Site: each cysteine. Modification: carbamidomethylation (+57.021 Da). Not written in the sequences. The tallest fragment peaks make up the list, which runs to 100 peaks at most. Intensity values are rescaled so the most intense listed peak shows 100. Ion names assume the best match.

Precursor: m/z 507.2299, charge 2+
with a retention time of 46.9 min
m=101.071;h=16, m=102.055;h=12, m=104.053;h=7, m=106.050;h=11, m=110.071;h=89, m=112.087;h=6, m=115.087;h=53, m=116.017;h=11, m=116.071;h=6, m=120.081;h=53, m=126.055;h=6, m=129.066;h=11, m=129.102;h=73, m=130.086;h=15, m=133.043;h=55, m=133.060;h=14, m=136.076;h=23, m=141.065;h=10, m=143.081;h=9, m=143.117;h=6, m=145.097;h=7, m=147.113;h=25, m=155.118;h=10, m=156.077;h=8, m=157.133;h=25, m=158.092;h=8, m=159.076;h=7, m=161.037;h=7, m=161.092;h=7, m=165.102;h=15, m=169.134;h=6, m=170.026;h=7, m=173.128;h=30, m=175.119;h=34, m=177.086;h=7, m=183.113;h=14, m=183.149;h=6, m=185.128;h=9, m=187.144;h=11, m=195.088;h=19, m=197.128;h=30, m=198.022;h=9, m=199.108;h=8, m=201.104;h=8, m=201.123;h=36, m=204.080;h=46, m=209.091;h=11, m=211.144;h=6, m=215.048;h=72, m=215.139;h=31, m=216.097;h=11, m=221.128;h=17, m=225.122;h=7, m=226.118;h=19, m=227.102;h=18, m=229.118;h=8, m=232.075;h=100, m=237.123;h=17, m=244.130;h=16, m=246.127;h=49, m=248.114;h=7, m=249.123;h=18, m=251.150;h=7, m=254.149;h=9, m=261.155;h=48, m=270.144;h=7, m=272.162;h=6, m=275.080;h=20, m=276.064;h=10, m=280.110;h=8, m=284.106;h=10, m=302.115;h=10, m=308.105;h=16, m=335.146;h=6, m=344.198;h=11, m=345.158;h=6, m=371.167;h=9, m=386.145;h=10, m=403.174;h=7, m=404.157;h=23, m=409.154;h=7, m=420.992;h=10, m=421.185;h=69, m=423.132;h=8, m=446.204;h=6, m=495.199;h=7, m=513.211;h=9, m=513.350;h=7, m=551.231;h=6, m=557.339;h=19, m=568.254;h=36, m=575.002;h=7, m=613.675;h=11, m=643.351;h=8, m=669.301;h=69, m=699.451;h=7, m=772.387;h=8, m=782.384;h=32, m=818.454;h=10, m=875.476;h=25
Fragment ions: [(120.081, "F immonium"), (129.102, "y(1)-H2O"), (130.086, "y(1)-NH3"), (133.043, "C(cam) immonium"), (147.113, "y(1)"), (204.080, "a(2)"), (232.075, "b(2)"), (244.130, "y(2)-NH3"), (261.155, "y(2)"), (345.158, "b(3)"), (403.174, "y(3)-H2O"), (404.157, "y(3)-NH3"), (409.154, "int(TFC)"), (421.185, "y(3)"), (446.204, "b(4)"), (551.231, "y(4)-NH3"), (568.254, "y(4)"), (669.301, "y(5)"), (782.384, "y(6)")]
Suggested sequence: ACITFCNK - 99%
Formula: C42H68N12O13S2; Share of listed intensity explained: 37%; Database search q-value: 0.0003; Source protein: Gibberellin-regulated protein 4 (GASA4, P46690); Organism: Arabidopsis thaliana; Neutral mass: 1012.445 Da

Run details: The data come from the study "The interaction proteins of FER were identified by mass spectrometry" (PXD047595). Biological source: Arabidopsis thaliana. Conditions of this sample: genotype: FER-GFP transgenic; treatment: FER-GFP pull-down. Digested with trypsin. Instrument used: Q Exactive Plus. Fragmentation used: HCD.